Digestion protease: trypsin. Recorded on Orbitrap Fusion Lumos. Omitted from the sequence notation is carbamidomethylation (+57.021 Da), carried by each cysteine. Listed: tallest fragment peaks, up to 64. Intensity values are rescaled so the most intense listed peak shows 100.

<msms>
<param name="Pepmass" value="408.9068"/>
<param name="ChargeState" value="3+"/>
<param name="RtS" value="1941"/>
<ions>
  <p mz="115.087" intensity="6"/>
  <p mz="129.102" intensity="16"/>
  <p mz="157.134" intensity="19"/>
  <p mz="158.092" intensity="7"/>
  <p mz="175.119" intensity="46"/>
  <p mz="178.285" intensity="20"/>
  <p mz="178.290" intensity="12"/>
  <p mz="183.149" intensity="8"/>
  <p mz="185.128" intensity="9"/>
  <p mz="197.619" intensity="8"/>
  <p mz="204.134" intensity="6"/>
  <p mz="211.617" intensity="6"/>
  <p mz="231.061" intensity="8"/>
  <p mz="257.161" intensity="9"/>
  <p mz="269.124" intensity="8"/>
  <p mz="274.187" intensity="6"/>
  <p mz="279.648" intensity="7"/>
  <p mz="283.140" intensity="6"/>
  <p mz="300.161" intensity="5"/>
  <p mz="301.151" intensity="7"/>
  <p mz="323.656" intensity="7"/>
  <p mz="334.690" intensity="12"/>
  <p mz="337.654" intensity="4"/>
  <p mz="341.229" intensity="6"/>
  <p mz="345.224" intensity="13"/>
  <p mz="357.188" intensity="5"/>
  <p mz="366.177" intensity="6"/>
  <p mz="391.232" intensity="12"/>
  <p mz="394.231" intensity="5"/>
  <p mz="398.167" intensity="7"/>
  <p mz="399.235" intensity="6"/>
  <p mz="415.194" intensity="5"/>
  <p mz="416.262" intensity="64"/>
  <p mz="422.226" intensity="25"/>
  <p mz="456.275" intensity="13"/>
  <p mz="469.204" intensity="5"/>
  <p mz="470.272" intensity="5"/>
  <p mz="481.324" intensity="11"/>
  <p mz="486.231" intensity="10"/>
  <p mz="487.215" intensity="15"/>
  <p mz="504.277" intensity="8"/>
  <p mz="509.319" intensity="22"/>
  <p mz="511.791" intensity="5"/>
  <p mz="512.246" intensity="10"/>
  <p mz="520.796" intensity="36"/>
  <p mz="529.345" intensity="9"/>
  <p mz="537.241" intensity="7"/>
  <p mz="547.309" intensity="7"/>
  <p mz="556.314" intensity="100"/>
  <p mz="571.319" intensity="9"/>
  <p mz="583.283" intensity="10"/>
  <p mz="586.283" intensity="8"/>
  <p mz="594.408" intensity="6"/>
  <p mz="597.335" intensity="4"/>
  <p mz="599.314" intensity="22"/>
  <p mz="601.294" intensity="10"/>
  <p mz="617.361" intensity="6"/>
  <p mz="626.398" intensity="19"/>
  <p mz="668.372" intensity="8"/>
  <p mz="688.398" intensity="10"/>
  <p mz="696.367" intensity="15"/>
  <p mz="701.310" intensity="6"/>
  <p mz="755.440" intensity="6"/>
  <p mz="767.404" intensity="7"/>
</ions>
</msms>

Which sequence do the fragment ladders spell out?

The precursor at m/z 408.9068, charge 3+, has a neutral mass of 1223.699 Da.

y fragments, read from the C-terminus, starting with one water and one proton (19.018):
y1 175.119: +156.101 = R
y2 274.187: +99.068 = V
y3 345.224: +71.037 = A
y4 416.262: +71.038 = A
y5 529.345: +113.083 = L/I
y6 626.398: +97.053 = P
y7 755.440: +129.042 = E
Going from the last y ion to the whole peptide (MH+): 469.27 = a gap of unknown composition

For the b series, read from the N-terminus and start from a proton (1.007):
b2 185.128: +184.121 = a gap, perhaps A + L/I
b4 470.272: +285.144 = a gap, perhaps E + R, or V + W
b5 599.314: +129.042 = E
b6 696.367: +97.053 = P

Reading, N- to C-terminus: [gap 184.121][gap 285.144]EPLAAVR (unresolved stretches are given as masses). Leu and Ile weigh the same, so both are written L.

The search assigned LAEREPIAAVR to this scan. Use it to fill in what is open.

The gap of 184.121 is LA, calculated 184.121.
The gap of 285.144 is ER, calculated 285.144.
Its calculated mass is 1223.699 Da, and the precursor gives 1223.699.

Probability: 99%
Peak annotations:
- 556.314: y10++
- 416.262: y4+
- 175.119: y1+
- 520.796: y9++
- 599.314: b5+
- 626.398: y6+
- 157.134: a2+
- 696.367: b6+
- 345.224: y3+
- 456.275: y8++
- 512.246: internal-EREP
- 486.231: internal-AERE
- 571.319: a5+
- 185.128: b2+
- 257.161: y2-NH3+
- 529.345: y5+
- 668.372: a6+
- 158.092: y1-NH3+
- 547.309: y10-H2O++
- 274.187: y2+
- 399.235: y4-NH3+
- 755.440: y7+
- 511.791: y9-H2O++
- 300.161: b5++
- 470.272: b4+
- 357.188: internal-AER
- 415.194: internal-ERE